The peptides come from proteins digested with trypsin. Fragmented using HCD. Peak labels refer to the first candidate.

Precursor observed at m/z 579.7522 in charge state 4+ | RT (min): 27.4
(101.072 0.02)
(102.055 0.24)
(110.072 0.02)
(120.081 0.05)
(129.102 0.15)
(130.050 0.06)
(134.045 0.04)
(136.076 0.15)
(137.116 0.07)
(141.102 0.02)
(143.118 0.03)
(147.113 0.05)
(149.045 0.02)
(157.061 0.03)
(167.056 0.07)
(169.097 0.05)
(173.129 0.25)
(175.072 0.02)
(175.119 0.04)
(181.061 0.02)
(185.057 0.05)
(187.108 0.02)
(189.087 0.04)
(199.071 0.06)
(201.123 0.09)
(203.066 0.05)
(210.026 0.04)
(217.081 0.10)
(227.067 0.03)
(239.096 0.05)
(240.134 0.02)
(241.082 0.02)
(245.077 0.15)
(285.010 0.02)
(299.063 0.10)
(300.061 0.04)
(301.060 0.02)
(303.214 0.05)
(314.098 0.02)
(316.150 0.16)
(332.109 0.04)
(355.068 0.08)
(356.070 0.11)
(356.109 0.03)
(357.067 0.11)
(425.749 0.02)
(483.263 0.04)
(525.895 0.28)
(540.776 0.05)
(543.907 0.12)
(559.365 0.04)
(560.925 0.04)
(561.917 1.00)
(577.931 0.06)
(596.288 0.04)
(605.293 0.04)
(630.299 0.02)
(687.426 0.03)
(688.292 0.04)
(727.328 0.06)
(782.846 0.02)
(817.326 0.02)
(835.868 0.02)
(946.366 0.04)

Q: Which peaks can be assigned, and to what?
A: 101.072 Imm-Q, 102.055 Imm-E, 129.102 y1-H2O, 136.076 Imm-Y, 147.113 y1, 173.129 a2, 201.123 b2, 303.214 y2, 314.098 SDE-H2O internal, 316.150 b3, 332.109 SDE internal, 425.749 y6++, 483.263 y7++, 540.776 y8++, 559.365 y4, 596.288 y9-H2O++, 605.293 y9++, 687.426 y5, 727.328 y11++, 782.846 y12-H2O++

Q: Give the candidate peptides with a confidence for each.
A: SLDSDESEDEEDDYQQKRK
Reliability: near certain, 99%

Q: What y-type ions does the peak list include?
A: y1, y2, y4, y5, y6, y7, y8, y9 and y11.